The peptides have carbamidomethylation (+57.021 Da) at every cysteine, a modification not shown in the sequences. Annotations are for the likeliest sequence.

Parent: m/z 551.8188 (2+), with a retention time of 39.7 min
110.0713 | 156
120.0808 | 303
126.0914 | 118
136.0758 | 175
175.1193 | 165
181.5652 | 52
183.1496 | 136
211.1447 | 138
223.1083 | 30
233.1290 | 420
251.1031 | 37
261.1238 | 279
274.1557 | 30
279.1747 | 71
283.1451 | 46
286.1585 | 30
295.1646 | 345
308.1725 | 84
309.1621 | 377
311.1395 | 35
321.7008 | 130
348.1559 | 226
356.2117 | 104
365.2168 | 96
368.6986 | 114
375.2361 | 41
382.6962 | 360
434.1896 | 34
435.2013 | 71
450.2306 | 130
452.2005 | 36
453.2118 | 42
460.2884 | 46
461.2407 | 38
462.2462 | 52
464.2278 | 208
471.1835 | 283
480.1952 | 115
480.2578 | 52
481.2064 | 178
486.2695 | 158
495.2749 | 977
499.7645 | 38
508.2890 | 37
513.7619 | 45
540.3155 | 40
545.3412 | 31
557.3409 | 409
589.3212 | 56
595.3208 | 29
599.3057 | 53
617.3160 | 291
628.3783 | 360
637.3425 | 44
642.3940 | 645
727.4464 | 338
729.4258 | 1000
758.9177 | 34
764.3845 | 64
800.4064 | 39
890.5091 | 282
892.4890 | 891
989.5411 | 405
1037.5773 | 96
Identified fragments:
- 175.1193: y_1 +R
- 375.2361: y_3 +SI
- 545.3412: y_4 +K[Acetyl]
- 642.3940: y_5 +P
- 321.7008: y_5++
- 729.4258: y_6 +S
- 365.2168: y_6++
- 892.4890: y_7 +Y
- 989.5411: y_8 +P
- 495.2749: y_8++
- 211.1447: b_2 +IP
- 461.2407: b_4 +YS
- 356.2117: y_6-H2O++
- 486.2695: y_8-H2O++
- 183.1496: a_2
- 223.1083: int. YS-CO
- 233.1290: int. PY-CO
- 251.1031: int. YS
- 261.1238: int. PY
- 348.1559: int. PYS
- 126.0914: immonium K(ac)-NH3
- 136.0758: immonium Y
Best candidate: IPYSPK[Acetyl]SIR
Conf.: secure
Modifications: acetylation on K6; Formula: C51H83N13O14; Calculated monoisotopic mass: 1101.6182 Da; Intensity explained: 53%; Bonds covered: 7 of 8; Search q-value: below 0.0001; Protein's organism: Saccharomyces cerevisiae; Residues whose order the peaks leave open: S7-I8

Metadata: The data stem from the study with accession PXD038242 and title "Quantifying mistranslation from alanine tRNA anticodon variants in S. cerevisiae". Sample organism: Saccharomyces cerevisiae. The sample: material: cells; medium: medium lacking leucine and uracil. Enzyme: trypsin. Tandem mass spectra were obtained on Orbitrap Eclipse by means of HCD fragmentation.